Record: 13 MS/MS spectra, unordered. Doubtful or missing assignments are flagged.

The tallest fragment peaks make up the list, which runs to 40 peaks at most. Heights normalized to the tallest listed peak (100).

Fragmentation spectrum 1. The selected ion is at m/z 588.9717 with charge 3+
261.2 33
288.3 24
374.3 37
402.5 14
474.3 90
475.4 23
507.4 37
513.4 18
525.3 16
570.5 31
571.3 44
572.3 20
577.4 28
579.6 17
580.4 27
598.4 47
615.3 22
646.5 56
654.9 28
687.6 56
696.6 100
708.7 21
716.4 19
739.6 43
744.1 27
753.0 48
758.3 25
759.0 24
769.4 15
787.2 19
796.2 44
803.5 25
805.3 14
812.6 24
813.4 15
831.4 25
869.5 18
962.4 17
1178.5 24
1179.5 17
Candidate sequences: {"LFIPSSEGMSELWLR": "firm"}
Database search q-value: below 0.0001
Observed mass: 1763.893 Da
Residues the ladder does not order: L1-F2, P4-G8
Marked peaks:
261.2 33 b2
288.3 24 y2
374.3 37 b3
402.5 14 y6++
474.3 90 y3
475.4 23 y3 13C
507.4 37 ?
513.4 18 ?
525.3 16 b10++
570.5 31 ?
571.3 44 ?
572.3 20 ?
577.4 28 ?
579.6 17 ?
580.4 27 ?
598.4 47 ?
615.3 22 ?
646.5 56 b12++
654.9 28 ?
687.6 56 ?
696.6 100 y12++
708.7 21 ?
716.4 19 y5
739.6 43 b13++
744.1 27 y13-H2O++
753.0 48 y13++
758.3 25 ?
759.0 24 ?
769.4 15 ?
787.2 19 b14-H2O++
796.2 44 b14++
803.5 25 y6
805.3 14 ?
812.6 24 ?
813.4 15 ?
831.4 25 b8
869.5 18 ?
962.4 17 b9
1178.5 24 b11
1179.5 17 b11 13C

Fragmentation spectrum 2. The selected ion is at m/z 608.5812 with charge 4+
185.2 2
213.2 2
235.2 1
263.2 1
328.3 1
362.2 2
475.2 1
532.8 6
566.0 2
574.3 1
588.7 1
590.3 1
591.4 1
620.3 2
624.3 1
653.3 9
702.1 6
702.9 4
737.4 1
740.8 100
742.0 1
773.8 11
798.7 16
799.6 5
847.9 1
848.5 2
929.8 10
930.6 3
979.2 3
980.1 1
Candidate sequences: {"IVDFVYVPSHIEHILFEVFK": "good"}
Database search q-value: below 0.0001
Observed mass: 2430.296 Da
Residues the ladder does not order: Y6-V7, P8-K20
Marked peaks:
185.2 2 ?
213.2 2 b2
235.2 1 ?
263.2 1 ?
328.3 1 ?
362.2 2 ?
475.2 1 ?
532.8 6 y13+++
566.0 2 ?
574.3 1 ?
588.7 1 ?
590.3 1 ?
591.4 1 ?
620.3 2 ?
624.3 1 ?
653.3 9 y16+++
702.1 6 y17+++
702.9 4 ?
737.4 1 ?
740.8 100 y18+++
742.0 1 ?
773.8 11 y19+++
798.7 16 y13++
799.6 5 ?
847.9 1 ?
848.5 2 ?
929.8 10 y15++
930.6 3 ?
979.2 3 y16++
980.1 1 ?

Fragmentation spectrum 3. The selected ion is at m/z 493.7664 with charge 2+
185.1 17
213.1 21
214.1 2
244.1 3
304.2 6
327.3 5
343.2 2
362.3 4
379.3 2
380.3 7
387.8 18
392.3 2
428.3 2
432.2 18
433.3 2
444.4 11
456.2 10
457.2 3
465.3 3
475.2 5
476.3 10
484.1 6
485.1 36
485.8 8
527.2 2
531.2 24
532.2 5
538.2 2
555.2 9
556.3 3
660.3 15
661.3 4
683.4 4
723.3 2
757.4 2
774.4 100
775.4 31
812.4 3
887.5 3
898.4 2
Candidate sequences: {"VLNEVQER": "firm"}
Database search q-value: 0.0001
Observed mass: 985.518 Da
Residues the ladder does not order: none
Marked peaks:
185.1 17 a2
213.1 21 b2
214.1 2 ?
244.1 3 ?
304.2 6 y2
327.3 5 b3
343.2 2 ?
362.3 4 ?
379.3 2 ?
380.3 7 ?
387.8 18 y6++
392.3 2 ?
428.3 2 ?
432.2 18 y3
433.3 2 y3 13C
444.4 11 y7++
456.2 10 b4
457.2 3 b4 13C
465.3 3 ?
475.2 5 ?
476.3 10 ?
484.1 6 ?
485.1 36 parent-H2O++
485.8 8 ?
527.2 2 ?
531.2 24 y4
532.2 5 y4 13C
538.2 2 b5-NH3
555.2 9 b5
556.3 3 b5 13C
660.3 15 y5
661.3 4 y5 13C
683.4 4 b6
723.3 2 ?
757.4 2 y6-NH3
774.4 100 y6
775.4 31 y6 13C
812.4 3 b7
887.5 3 y7
898.4 2 ?

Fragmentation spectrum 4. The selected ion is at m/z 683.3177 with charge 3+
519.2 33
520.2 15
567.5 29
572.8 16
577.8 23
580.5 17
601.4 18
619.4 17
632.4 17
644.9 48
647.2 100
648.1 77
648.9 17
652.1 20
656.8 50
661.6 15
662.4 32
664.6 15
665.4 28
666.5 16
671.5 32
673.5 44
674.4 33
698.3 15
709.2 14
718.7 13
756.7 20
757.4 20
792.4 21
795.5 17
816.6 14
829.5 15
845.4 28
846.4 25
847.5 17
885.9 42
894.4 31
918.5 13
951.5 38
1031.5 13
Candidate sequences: {"VGC[Carbamidomethyl]DLSYVFC[Carbamidomethyl]TDGAATAIK": "tentative"}
Observed mass: 2046.931 Da
Marked peaks:
519.2 33 ?
520.2 15 ?
567.5 29 ?
572.8 16 ?
577.8 23 y11++
580.5 17 ?
601.4 18 b10++
619.4 17 ?
632.4 17 b6
644.9 48 ?
647.2 100 ?
648.1 77 ?
648.9 17 ?
652.1 20 b11++
656.8 50 ?
661.6 15 ?
662.4 32 ?
664.6 15 ?
665.4 28 ?
666.5 16 ?
671.5 32 ?
673.5 44 ?
674.4 33 ?
698.3 15 ?
709.2 14 y13++ or b12++
718.7 13 ?
756.7 20 ?
757.4 20 ?
792.4 21 ?
795.5 17 b7
816.6 14 ?
829.5 15 ?
845.4 28 ?
846.4 25 ?
847.5 17 ?
885.9 42 b17-H2O++
894.4 31 b8
918.5 13 ?
951.5 38 b18++
1031.5 13 ?

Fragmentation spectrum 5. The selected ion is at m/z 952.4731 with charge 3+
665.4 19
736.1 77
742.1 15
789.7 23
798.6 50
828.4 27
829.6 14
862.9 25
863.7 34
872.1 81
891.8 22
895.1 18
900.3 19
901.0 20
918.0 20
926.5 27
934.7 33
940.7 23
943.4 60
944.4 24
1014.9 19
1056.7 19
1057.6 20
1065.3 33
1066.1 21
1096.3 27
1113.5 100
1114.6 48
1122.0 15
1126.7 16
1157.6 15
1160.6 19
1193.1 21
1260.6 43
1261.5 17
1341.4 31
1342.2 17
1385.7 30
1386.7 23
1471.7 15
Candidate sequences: {"VVFHPEFLNSTNPLFGLDYEDFVR": "good"}
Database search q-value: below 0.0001
Observed mass: 2854.397 Da
Residues the ladder does not order: V1-N12, D21-V23
Marked peaks:
665.4 19 y5
736.1 77 y12++
742.1 15 b13++
789.7 23 ?
798.6 50 b14++
828.4 27 y6
829.6 14 ?
862.9 25 b15-H2O++
863.7 34 ?
872.1 81 b15++
891.8 22 ?
895.1 18 ?
900.3 19 b16++
901.0 20 ?
918.0 20 ?
926.5 27 ?
934.7 33 ?
940.7 23 ?
943.4 60 y7
944.4 24 y7 13C
1014.9 19 b18++
1056.7 19 ?
1057.6 20 ?
1065.3 33 ?
1066.1 21 ?
1096.3 27 ?
1113.5 100 y9
1114.6 48 y9 13C
1122.0 15 ?
1126.7 16 ?
1157.6 15 ?
1160.6 19 b20++
1193.1 21 ?
1260.6 43 y10
1261.5 17 y10 13C
1341.4 31 b23++
1342.2 17 ?
1385.7 30 b12
1386.7 23 b12 13C
1471.7 15 ?

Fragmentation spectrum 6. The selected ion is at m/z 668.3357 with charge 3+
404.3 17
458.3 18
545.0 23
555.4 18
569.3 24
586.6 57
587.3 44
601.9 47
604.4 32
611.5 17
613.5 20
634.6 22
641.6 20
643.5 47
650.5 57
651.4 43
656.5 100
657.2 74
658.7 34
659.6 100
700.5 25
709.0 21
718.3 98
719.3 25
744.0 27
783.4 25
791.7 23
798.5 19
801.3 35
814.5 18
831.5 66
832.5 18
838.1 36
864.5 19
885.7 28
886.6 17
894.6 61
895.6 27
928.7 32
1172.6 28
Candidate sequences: {"NTLEETLNQEINSLQEK": "firm"}
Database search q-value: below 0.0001
Observed mass: 2001.985 Da
Residues the ladder does not order: N1-T2, Q9-E10, E16-K17
Marked peaks:
404.3 17 y3
458.3 18 b4 or b8++
545.0 23 y9++
555.4 18 ?
569.3 24 b5-H2O
586.6 57 b10++
587.3 44 ?
601.9 47 y10++
604.4 32 y5
611.5 17 ?
613.5 20 ?
634.6 22 b11-H2O++
641.6 20 ?
643.5 47 b11++
650.5 57 ?
651.4 43 ?
656.5 100 ?
657.2 74 ?
658.7 34 y11++
659.6 100 ?
700.5 25 ?
709.0 21 y12++
718.3 98 y6
719.3 25 y6 13C
744.0 27 b13++
783.4 25 b7-H2O
791.7 23 b14-H2O++
798.5 19 ?
801.3 35 b7
814.5 18 y7-NH3
831.5 66 y7
832.5 18 y7 13C
838.1 36 y14++
864.5 19 b15++
885.7 28 ?
886.6 17 ?
894.6 61 y15++
895.6 27 ?
928.7 32 ?
1172.6 28 b10

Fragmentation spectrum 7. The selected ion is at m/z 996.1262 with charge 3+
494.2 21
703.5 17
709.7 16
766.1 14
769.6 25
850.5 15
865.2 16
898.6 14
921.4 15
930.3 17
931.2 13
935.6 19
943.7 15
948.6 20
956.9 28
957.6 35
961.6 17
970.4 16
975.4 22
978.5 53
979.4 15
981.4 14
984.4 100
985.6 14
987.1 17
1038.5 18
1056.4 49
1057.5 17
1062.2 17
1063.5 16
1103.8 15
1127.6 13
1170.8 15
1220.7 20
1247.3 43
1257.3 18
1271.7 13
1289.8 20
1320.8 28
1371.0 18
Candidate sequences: {"QVEVDGQQC[Carbamidomethyl]MLEILDTAGTEQFTAM[Oxidation]R": "tentative"}
Observed mass: 2985.357 Da
Marked peaks:
494.2 21 y4
703.5 17 ?
709.7 16 ?
766.1 14 b13++
769.6 25 y6
850.5 15 ?
865.2 16 ?
898.6 14 y7
921.4 15 b16-H2O++
930.3 17 b16++
931.2 13 ?
935.6 19 ?
943.7 15 ?
948.6 20 ?
956.9 28 ?
957.6 35 ?
961.6 17 ?
970.4 16 ?
975.4 22 ?
978.5 53 ?
979.4 15 ?
981.4 14 y8-H2O
984.4 100 ?
985.6 14 ?
987.1 17 ?
1038.5 18 y9-H2O
1056.4 49 y9
1057.5 17 y9 13C
1062.2 17 ?
1063.5 16 ?
1103.8 15 ?
1127.6 13 y10
1170.8 15 ?
1220.7 20 ?
1247.3 43 b22++
1257.3 18 ?
1271.7 13 ?
1289.8 20 ?
1320.8 28 ?
1371.0 18 ?

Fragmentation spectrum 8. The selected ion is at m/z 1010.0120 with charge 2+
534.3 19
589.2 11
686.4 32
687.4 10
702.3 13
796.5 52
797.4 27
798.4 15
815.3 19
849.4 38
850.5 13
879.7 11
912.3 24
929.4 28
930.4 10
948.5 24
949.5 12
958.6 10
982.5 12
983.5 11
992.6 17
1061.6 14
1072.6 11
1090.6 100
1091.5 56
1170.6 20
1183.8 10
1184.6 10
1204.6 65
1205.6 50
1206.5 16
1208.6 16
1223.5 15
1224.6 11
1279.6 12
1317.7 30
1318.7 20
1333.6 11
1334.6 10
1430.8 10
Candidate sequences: {"DETNEILNPTDSGVFLVR": "good"}
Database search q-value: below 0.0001
Observed mass: 2018.009 Da
Residues the ladder does not order: D1-E5, P9-V14, F15-R18
Marked peaks:
534.3 19 y4
589.2 11 b5
686.4 32 ?
687.4 10 ?
702.3 13 b6
796.5 52 ?
797.4 27 ?
798.4 15 ?
815.3 19 b7
849.4 38 ?
850.5 13 ?
879.7 11 ?
912.3 24 b8-NH3
929.4 28 b8
930.4 10 b8 13C
948.5 24 ?
949.5 12 ?
958.6 10 ?
982.5 12 ?
983.5 11 ?
992.6 17 ?
1061.6 14 ?
1072.6 11 ?
1090.6 100 y10
1091.5 56 y10 13C
1170.6 20 ?
1183.8 10 ?
1184.6 10 ?
1204.6 65 y11
1205.6 50 y11 13C
1206.5 16 ?
1208.6 16 ?
1223.5 15 ?
1224.6 11 ?
1279.6 12 ?
1317.7 30 y12
1318.7 20 y12 13C
1333.6 11 ?
1334.6 10 ?
1430.8 10 y13

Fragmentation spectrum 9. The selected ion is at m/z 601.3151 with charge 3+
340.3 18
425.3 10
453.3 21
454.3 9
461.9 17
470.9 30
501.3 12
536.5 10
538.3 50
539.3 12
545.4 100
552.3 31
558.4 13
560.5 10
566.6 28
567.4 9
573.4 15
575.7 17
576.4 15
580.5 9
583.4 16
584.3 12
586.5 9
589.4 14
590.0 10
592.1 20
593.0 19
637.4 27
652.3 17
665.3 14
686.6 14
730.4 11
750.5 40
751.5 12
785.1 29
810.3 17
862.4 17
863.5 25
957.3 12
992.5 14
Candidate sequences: {"SQYC[Carbamidomethyl]LPLPLQTPTQR": "good"}
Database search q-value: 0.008
Observed mass: 1800.923 Da
Residues the ladder does not order: S1-L5, P6-L7, P8-L9, Q10-T11, P12-T13, Q14-R15
Marked peaks:
340.3 18 ?
425.3 10 ?
453.3 21 ?
454.3 9 ?
461.9 17 ?
470.9 30 y8++
501.3 12 y4
536.5 10 ?
538.3 50 ?
539.3 12 ?
545.4 100 ?
552.3 31 ?
558.4 13 ?
560.5 10 ?
566.6 28 ?
567.4 9 ?
573.4 15 ?
575.7 17 y10++
576.4 15 ?
580.5 9 ?
583.4 16 ?
584.3 12 ?
586.5 9 ?
589.4 14 ?
590.0 10 ?
592.1 20 ?
593.0 19 ?
637.4 27 ?
652.3 17 b5
665.3 14 ?
686.6 14 ?
730.4 11 y6
750.5 40 b13++
751.5 12 ?
785.1 29 ?
810.3 17 ?
862.4 17 b7
863.5 25 ?
957.3 12 ?
992.5 14 ?

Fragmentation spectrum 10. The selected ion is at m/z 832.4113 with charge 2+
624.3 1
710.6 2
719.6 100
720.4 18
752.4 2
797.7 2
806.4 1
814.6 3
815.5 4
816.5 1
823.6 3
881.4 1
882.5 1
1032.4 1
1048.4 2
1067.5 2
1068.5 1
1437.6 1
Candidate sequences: {"LIPC[Carbamidomethyl]LGEEGASYAQR": "good"}
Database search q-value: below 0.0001
Observed mass: 1662.808 Da
Residues the ladder does not order: P3-A10, S11-R15
Marked peaks:
624.3 1 y5
710.6 2 ?
719.6 100 y13++
720.4 18 ?
752.4 2 ?
797.7 2 ?
806.4 1 ?
814.6 3 ?
815.5 4 ?
816.5 1 ?
823.6 3 parent-H2O++
881.4 1 ?
882.5 1 ?
1032.4 1 ?
1048.4 2 ?
1067.5 2 ?
1068.5 1 ?
1437.6 1 ?

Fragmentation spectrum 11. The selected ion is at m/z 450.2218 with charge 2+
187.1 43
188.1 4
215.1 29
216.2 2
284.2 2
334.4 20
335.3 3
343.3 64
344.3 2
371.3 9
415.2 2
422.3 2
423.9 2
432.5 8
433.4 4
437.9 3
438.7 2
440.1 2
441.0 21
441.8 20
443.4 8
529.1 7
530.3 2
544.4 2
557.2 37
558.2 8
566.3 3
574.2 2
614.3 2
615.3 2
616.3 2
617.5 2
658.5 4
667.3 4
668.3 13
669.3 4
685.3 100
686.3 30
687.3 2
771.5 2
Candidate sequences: {"TIQWSQH": "good"}
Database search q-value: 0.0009
Observed mass: 898.429 Da
Residues the ladder does not order: T1-I2, Q6-H7
Marked peaks:
187.1 43 a2
188.1 4 ?
215.1 29 b2
216.2 2 ?
284.2 2 y2
334.4 20 y5-H2O++
335.3 3 ?
343.3 64 b3 or y5++
344.3 2 ?
371.3 9 y3
415.2 2 ?
422.3 2 ?
423.9 2 ?
432.5 8 ?
433.4 4 ?
437.9 3 ?
438.7 2 ?
440.1 2 ?
441.0 21 parent-H2O++
441.8 20 ?
443.4 8 ?
529.1 7 b4
530.3 2 b4 13C
544.4 2 ?
557.2 37 y4
558.2 8 y4 13C
566.3 3 ?
574.2 2 ?
614.3 2 ?
615.3 2 ?
616.3 2 ?
617.5 2 ?
658.5 4 ?
667.3 4 y5-H2O
668.3 13 y5-NH3
669.3 4 y5-NH3 13C
685.3 100 y5
686.3 30 y5 13C
687.3 2 ?
771.5 2 ?

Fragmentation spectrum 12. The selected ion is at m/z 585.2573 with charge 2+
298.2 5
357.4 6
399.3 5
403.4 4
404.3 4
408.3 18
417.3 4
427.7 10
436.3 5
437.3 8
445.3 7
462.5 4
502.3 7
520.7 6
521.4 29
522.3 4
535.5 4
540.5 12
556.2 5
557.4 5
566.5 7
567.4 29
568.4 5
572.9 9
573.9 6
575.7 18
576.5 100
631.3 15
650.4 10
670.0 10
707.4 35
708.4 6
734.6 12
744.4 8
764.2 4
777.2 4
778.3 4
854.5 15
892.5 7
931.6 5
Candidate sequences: {"EGEFGEIC[Carbamidomethyl]TK": "good"}
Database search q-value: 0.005
Observed mass: 1168.500 Da
Residues the ladder does not order: E1-E3, C8-K10
Marked peaks:
298.2 5 b3-H2O
357.4 6 ?
399.3 5 ?
403.4 4 ?
404.3 4 ?
408.3 18 y3
417.3 4 ?
427.7 10 y7++
436.3 5 ?
437.3 8 ?
445.3 7 b4-H2O
462.5 4 ?
502.3 7 b5-H2O
520.7 6 ?
521.4 29 y4
522.3 4 y4 13C
535.5 4 ?
540.5 12 ?
556.2 5 ?
557.4 5 ?
566.5 7 ?
567.4 29 ?
568.4 5 ?
572.9 9 ?
573.9 6 ?
575.7 18 ?
576.5 100 parent-H2O++
631.3 15 b6-H2O
650.4 10 y5
670.0 10 ?
707.4 35 y6
708.4 6 y6 13C
734.6 12 ?
744.4 8 b7-H2O
764.2 4 ?
777.2 4 ?
778.3 4 ?
854.5 15 y7
892.5 7 ?
931.6 5 ?

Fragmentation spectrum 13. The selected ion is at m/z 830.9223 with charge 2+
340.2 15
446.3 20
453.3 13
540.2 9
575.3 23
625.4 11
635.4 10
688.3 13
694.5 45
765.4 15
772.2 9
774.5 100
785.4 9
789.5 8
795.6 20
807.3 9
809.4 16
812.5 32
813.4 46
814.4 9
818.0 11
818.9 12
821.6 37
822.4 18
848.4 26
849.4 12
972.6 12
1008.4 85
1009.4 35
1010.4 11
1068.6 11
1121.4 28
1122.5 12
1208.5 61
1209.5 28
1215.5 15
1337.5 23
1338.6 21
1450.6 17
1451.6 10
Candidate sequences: {"LPLESIC[Carbamidomethyl]C[Carbamidomethyl]LELTGR": "firm"}
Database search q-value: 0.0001
Observed mass: 1659.830 Da
Residues the ladder does not order: L11-R14
Marked peaks:
340.2 15 ?
446.3 20 y4
453.3 13 b4
540.2 9 b5
575.3 23 y5
625.4 11 a6
635.4 10 b6-H2O
688.3 13 y6
694.5 45 ?
765.4 15 y13-H2O++
772.2 9 ?
774.5 100 y13++
785.4 9 ?
789.5 8 ?
795.6 20 ?
807.3 9 ?
809.4 16 ?
812.5 32 ?
813.4 46 b7
814.4 9 b7 13C
818.0 11 ?
818.9 12 ?
821.6 37 parent-H2O++
822.4 18 ?
848.4 26 y7
849.4 12 y7 13C
972.6 12 ?
1008.4 85 y8
1009.4 35 y8 13C
1010.4 11 ?
1068.6 11 b9-H2O
1121.4 28 y9
1122.5 12 y9 13C
1208.5 61 y10
1209.5 28 y10 13C
1215.5 15 b10
1337.5 23 y11
1338.6 21 y11 13C
1450.6 17 y12
1451.6 10 y12 13C

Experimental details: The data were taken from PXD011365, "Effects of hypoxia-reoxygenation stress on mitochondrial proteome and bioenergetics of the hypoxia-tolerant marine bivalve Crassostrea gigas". Taxonomy: Magallana gigas. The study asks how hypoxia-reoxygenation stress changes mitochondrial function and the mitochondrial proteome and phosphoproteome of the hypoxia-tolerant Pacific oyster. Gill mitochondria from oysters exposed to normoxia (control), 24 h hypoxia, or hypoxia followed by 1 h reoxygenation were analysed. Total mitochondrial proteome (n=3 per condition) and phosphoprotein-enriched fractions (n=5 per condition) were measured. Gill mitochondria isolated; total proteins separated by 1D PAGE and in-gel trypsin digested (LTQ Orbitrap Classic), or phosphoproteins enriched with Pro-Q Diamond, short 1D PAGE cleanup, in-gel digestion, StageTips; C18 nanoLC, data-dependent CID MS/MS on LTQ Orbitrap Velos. Protease: trypsin. Low-resolution MS/MS; allow 0.5 m/z on fragment masses.